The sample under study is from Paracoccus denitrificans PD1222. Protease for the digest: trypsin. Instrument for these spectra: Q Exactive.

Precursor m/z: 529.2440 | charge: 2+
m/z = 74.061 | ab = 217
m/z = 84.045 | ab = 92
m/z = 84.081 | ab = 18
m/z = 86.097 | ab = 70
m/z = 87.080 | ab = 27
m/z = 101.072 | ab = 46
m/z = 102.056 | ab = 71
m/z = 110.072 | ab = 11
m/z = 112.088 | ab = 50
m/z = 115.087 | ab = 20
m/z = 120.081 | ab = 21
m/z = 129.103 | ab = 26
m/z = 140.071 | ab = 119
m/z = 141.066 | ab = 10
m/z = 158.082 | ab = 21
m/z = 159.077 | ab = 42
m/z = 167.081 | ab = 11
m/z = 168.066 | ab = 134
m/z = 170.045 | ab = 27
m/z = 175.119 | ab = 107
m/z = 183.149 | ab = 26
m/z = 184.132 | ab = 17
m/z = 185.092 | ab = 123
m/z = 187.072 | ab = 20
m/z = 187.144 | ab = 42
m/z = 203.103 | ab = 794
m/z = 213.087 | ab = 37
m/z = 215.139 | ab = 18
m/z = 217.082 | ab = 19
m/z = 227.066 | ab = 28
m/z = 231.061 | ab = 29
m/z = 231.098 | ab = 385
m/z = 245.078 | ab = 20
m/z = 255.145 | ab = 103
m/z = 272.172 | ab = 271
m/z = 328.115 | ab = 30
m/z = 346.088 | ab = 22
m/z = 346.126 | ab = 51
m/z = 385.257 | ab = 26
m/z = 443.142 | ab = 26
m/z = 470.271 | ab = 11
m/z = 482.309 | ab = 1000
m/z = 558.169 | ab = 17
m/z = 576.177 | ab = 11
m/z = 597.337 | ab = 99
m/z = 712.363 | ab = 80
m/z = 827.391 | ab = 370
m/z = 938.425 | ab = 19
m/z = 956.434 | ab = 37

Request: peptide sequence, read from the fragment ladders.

The precursor sits at m/z 529.2440 with charge 2+, so the neutral mass is 1056.473 Da.

y ladder, starting at 19.018 for water plus a proton, read from the C-terminus:
y1 175.119: +156.101 = R
y2 272.172: +97.053 = P
y3 385.257: +113.085 = L/I
y4 482.309: +97.052 = P
y5 597.337: +115.028 = D
y6 712.363: +115.026 = D
y7 827.391: +115.028 = D
y8 956.434: +129.043 = E
Beyond the last y ion, up to the whole peptide (MH+): 101.05 = T

We read the b series from the N-terminus, starting from a proton (1.007):
b2 231.098: +230.091 = possibly E + T, or M + V (order not shown)
b3 346.126: +115.028 = D
b5 576.177: +230.051 = tentatively D + D

TEDDDPIPR is the matched peptide, and its calculated mass is 1056.472 Da. The mass differences alone cannot distinguish L from I.

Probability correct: 0.99
Ions assigned: y4 at 482.309; a2 at 203.103; b2 at 231.098; y7 at 827.391; y2 at 272.172; a1 at 74.061; y1 at 175.119; y2-NH3 at 255.145; y5 at 597.337; imm. E-H2O at 84.045; y6 at 712.363; imm. E at 102.056; imm. L/I at 86.097; b3 at 346.126; imm. R-NH3 at 112.088; b2-H2O at 213.087; y8 at 956.434; b3-H2O at 328.115; int DD at 231.061; int ED-H2O at 227.066; b4-H2O at 443.142; y3 at 385.257; int DDD at 346.088; int ED at 245.078; y8-H2O at 938.425; int ED-CO at 217.082; b5-H2O at 558.169; b5 at 576.177